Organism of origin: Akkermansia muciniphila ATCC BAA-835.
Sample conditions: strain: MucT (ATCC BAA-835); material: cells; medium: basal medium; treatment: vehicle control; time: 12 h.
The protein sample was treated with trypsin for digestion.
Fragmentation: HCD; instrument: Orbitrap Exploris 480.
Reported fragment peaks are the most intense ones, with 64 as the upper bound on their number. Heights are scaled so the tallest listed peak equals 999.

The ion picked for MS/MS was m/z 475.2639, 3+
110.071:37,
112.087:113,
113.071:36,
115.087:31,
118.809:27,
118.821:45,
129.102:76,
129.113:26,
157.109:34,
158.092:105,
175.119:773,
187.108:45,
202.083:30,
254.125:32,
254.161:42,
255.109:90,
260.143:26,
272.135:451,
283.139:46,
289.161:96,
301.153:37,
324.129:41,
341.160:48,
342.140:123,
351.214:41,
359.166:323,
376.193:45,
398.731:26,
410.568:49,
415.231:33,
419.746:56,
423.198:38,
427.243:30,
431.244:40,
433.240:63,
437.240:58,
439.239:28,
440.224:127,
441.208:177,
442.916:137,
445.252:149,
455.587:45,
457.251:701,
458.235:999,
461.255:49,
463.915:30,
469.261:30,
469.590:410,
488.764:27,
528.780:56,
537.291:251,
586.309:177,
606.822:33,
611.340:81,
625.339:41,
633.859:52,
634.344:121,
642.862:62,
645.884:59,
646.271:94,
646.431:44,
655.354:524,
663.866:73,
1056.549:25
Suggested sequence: PPRPPHRPQWR [98%]
Molecular formula: C65H98N24O13
Calculated monoisotopic mass: 1422.7745 Da
Mass error: -3.3 ppm
Cleavages seen: 5 of 10
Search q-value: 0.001
Protein: Uncharacterized protein (Amuc_1057, B2UQZ8)
Location: 79-89
Organism: Akkermansia muciniphila
Residues whose order the peaks leave open: P2-R3, P5-R7, P8-W10
Ion assignments:
y1	175.119
y10-NH3²⁺	655.354
precursor-NH3³⁺	469.590
y8²⁺	537.291
y4	586.309
y10³⁺	442.916
imm. R-NH3	112.087
y1-NH3	158.092
y10²⁺	663.866
b7²⁺	419.746
y8-NH3²⁺	528.780
b3	351.214
b10²⁺	625.339
b4-NH3	431.244
imm. H	110.071
y1-H2O	157.109
y9-NH3²⁺	606.822
precursor-H2O³⁺	469.261
y7²⁺	488.764
imm. R	129.113
y8-NH3	1056.549